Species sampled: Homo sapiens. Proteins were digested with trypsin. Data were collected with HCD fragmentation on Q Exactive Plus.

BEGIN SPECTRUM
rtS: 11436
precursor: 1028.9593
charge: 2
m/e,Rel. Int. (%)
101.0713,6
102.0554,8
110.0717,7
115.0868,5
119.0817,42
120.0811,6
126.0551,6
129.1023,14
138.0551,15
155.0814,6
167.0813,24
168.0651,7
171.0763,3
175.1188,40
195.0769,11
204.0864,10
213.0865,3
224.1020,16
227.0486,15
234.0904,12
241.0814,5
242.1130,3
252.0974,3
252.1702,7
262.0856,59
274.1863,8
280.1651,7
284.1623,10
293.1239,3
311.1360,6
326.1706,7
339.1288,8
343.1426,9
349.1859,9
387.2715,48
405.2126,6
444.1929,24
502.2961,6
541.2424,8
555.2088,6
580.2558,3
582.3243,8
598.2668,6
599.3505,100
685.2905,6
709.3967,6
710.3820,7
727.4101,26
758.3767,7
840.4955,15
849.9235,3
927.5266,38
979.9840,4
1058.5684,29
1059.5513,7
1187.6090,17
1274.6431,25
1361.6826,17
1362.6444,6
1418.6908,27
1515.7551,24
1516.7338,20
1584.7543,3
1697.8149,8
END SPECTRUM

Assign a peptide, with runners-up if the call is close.
TC[+57.0215]LS[+79.9663]PGSSEMSLQPDLVR
Confidence in the match: almost certain, 99%

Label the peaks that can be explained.
175.1188 = y1, 274.1863 = y2, 387.2715 = y3, 502.2961 = y4, 599.3505 = y5, 727.4101 = y6, 840.4955 = y7, 927.5266 = y8, 1058.5684 = y9, 1187.6090 = y10, 1274.6431 = y11, 1361.6826 = y12, 1418.6908 = y13, 1515.7551 = y14, 758.3767 = y14²⁺, 262.0856 = b2, 582.3243 = y5-NH3, 709.3967 = y6-H2O, 710.3820 = y6-NH3, 444.1929 = b4-H3PO4, 541.2424 = b5-H3PO4, 598.2668 = b6-H3PO4, 685.2905 = b7-H3PO4, 234.0904 = a2, 155.0814 = PG internal, 213.0865 = PD internal, 224.1020 = PGS-H2O internal, 242.1130 = PGS internal, 326.1706 = PDL internal, 101.0713 = imm Q, 102.0554 = imm E

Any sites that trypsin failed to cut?
No site was missed.

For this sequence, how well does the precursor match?
Referenced to the computed m/z of 1028.9576, the error is +1.7 ppm.

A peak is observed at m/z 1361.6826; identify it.
m/z 1361.6826 is due to y12, that is, the last 12 residues (SSEMSLQPDLVR), charge 1+.